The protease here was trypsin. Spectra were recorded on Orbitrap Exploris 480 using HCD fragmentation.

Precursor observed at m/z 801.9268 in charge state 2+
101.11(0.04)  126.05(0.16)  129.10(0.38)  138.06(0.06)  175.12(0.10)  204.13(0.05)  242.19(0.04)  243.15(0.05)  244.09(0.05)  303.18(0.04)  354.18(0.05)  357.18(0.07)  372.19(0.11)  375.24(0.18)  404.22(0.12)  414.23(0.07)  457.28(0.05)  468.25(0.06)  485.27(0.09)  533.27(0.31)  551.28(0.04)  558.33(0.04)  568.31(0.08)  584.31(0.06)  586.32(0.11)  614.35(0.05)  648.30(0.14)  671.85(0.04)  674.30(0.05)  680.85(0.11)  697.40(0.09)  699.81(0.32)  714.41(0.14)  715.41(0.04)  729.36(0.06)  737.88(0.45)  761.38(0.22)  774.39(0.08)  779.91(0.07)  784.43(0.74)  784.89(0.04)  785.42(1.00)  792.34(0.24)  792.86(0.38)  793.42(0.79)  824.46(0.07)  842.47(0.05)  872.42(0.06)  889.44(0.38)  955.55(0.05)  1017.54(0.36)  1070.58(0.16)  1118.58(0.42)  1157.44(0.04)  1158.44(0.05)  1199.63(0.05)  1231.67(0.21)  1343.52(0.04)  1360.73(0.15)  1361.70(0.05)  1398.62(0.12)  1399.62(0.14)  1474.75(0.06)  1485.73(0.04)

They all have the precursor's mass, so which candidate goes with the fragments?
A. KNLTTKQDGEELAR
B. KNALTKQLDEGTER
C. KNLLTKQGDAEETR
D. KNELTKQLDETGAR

Option: D; peptide: KNELTKQLDETGAR. Matches among the b and y ions: 8 for A, 6 for B, 6 for C and 22 for D.

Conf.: firm
What each peak is: 101.11: a1; 175.12: y1; 243.15: b2; 244.09: internal-NE; 303.18: y3; 354.18: b3-H2O; 357.18: internal-NEL; 372.19: b3; 404.22: y4; 457.28: a4; 468.25: b4-NH3; 485.27: b4; 533.27: y5; 551.28: y10-NH3^2+; 568.31: b5-H2O; 586.32: b5; 648.30: y6; 671.85: y12-H2O^2+; 680.85: y12^2+; 714.41: b6; 729.36: y13-NH3^2+; 737.88: y13^2+; 761.38: y7; 793.42: p-NH3^2+; 824.46: b7-H2O; 842.47: b7; 872.42: y8-NH3; 889.44: y8; 955.55: b8; 1017.54: y9; 1070.58: b9; 1118.58: y10; 1199.63: b10; 1231.67: y11; 1474.75: y13